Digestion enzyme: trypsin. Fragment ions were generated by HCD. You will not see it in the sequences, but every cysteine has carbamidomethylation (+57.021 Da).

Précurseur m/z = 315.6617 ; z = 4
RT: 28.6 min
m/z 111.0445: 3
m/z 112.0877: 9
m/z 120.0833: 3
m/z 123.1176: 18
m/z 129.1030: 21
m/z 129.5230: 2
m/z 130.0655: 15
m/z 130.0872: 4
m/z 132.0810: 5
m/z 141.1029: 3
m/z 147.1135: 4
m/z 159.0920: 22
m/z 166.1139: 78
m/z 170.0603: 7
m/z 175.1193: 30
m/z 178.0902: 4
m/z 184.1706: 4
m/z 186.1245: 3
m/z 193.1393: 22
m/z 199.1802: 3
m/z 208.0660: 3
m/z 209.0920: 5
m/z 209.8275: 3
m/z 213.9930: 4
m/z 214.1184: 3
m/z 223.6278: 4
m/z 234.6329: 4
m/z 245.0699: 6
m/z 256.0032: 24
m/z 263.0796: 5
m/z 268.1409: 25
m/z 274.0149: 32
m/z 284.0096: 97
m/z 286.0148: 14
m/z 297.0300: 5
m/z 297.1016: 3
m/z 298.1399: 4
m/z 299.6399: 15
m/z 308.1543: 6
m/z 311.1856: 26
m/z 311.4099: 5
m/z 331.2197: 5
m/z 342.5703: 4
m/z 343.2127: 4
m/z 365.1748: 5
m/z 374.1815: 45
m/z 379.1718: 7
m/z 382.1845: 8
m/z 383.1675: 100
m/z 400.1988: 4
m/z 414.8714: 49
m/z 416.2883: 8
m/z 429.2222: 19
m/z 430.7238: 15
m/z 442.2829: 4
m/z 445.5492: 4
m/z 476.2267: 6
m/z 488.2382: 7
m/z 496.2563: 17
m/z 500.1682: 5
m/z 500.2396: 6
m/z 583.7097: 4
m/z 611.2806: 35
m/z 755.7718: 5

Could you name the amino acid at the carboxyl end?
The residue is arginine (R).

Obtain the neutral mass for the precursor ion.
First m/z − 1.00728, then × 4: 1258.618 Da.

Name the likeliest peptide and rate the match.
* QRDLDWDRR (secure, 99%)

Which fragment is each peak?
[(112.0877, "Imm-R-NH3"), (159.0920, "Imm-W"), (166.1139, "y2++"), (175.1193, "y1+"), (223.6278, "y3++"), (268.1409, "b2-NH3+"), (308.1543, "y4-NH3++"), (331.2197, "y2+"), (365.1748, "y5-H2O++"), (374.1815, "y5++"), (382.1845, "b3-H2O+"), (383.1675, "b3-NH3+"), (400.1988, "b3+"), (429.2222, "y3-NH3+"), (430.7238, "y6++"), (488.2382, "y7++"), (496.2563, "b4-NH3+"), (611.2806, "b5-NH3+")]